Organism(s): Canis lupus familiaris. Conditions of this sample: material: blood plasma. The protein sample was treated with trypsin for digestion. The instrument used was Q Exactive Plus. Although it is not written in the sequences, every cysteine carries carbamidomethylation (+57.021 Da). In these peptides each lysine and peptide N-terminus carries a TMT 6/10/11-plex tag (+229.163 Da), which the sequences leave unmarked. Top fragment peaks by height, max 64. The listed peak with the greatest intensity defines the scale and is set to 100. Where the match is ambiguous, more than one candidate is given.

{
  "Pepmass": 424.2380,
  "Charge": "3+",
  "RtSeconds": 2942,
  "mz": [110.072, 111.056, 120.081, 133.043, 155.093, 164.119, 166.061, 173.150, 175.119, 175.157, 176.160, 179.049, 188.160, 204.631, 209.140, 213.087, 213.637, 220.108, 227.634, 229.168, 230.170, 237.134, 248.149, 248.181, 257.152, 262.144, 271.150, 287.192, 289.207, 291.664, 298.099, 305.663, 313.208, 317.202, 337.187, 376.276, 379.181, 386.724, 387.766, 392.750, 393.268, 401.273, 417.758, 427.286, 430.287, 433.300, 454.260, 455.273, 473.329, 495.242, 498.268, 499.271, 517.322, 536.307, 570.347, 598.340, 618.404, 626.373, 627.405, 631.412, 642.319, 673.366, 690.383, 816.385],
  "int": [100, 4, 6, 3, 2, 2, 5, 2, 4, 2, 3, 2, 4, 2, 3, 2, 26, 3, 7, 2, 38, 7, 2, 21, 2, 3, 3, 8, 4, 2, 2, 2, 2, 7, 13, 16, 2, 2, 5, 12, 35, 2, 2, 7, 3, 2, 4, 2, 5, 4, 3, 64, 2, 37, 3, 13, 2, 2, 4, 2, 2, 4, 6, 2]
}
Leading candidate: GPDVHCK [0.95]
PTMs: only the fixed ones
Chemical formula: C49[13C]8H93N13[15N]2O15S
Theoretical neutral mass: 1269.6905 Da
Precursor mass error: +1.3 ppm
Protein: Coagulation factor XII (F12, A0A8I3NR05)
Protein positions: 165-171
Species: Canis lupus
Observed mass: 1269.692 Da
Fragment matches: 110.072 -> H immonium, 133.043 -> C(cam) immonium, 209.140 -> int VH-CO, 213.087 -> int PD, 230.170 -> tag ion, 237.134 -> int VH, 287.192 -> b1, 298.099 -> int HC, 337.187 -> y3++, 376.276 -> y1, 386.724 -> y4++, 499.271 -> b3, 536.307 -> y2, 570.347 -> a4, 598.340 -> b4, 673.366 -> y3